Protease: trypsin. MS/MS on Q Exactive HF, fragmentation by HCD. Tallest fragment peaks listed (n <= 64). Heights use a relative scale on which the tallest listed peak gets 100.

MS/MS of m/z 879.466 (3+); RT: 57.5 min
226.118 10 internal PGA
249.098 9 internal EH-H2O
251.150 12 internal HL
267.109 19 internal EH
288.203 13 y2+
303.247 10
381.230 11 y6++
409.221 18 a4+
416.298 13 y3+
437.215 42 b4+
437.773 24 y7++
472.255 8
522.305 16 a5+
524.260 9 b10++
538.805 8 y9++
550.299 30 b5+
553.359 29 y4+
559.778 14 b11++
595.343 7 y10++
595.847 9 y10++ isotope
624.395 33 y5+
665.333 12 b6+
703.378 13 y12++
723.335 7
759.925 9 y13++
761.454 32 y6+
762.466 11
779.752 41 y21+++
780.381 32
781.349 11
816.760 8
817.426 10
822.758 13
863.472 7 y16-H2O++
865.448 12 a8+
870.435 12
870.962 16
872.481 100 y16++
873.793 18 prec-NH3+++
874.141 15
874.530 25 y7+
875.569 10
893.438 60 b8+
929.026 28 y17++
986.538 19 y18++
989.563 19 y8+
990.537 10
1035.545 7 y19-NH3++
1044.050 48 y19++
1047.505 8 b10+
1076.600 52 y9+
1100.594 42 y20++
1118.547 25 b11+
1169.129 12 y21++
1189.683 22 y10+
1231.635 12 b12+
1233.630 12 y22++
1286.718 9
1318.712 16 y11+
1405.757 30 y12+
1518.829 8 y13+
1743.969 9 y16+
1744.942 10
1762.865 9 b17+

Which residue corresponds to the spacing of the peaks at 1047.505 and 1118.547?
Measured gap 71.042 versus residue mass 71.037: a match to alanine (A).

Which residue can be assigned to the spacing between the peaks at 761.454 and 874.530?
With a residue mass of 113.084, leucine or isoleucine (L/I) matches the gap of 113.076.

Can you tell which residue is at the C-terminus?
Arginine, i.e. R.

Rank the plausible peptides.
AVEHLDDLPGALSELSDLHAHKLR - 99%